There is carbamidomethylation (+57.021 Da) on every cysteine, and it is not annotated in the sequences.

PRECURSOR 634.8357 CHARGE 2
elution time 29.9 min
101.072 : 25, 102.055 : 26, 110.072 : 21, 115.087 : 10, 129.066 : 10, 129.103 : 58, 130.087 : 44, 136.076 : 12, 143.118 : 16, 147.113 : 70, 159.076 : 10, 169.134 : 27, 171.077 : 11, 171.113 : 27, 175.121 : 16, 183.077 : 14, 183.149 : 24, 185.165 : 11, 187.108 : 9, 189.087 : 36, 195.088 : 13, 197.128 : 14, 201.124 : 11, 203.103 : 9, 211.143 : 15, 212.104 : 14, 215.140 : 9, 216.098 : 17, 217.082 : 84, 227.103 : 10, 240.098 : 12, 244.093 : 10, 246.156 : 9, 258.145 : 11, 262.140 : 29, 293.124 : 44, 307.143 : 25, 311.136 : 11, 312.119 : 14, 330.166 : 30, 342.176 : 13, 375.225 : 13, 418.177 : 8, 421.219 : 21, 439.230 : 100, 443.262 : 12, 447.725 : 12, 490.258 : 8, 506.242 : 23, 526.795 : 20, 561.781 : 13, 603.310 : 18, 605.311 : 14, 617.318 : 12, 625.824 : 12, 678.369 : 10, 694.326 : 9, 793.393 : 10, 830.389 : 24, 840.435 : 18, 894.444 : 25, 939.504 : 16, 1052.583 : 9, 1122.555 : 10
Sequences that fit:
1. SELVGRHDLDK	0.99
Modified residues: none; Elemental formula: C53H89N17O19; Precursor mass error: +3.8 ppm; Share of listed intensity explained: 42%; Cleavages seen: 6 of 10; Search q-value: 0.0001; Source protein: Cytochrome c oxidase assembly protein COX20, mitochondrial (C26B2.7, Q18196); Residues: 67-77; Organism: Caenorhabditis elegans; Neutral mass: 1267.657 Da; Order not shown by the fragments: S1-E2, G5-D8
Annotated peaks: immonium E = 102.06, immonium H = 110.07, y1-H2O = 129.10, y1-NH3 = 130.09, y1 = 147.11, a2 = 189.09, b2 = 217.08, y2 = 262.14, b3 = 330.17, y3 = 375.23, b8++ = 447.73, y9++ = 526.80, b10++ = 561.78, precursor-H2O++ = 625.82, y7 = 840.44, b8 = 894.44, y8 = 939.50, y9 = 1052.58, b10 = 1122.56

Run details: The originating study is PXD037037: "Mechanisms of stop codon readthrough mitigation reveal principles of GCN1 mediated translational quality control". Species in the dataset: Caenorhabditis elegans and Homo sapiens. Enzyme: trypsin. MS2 spectra: HCD, acquired on Q Exactive HF.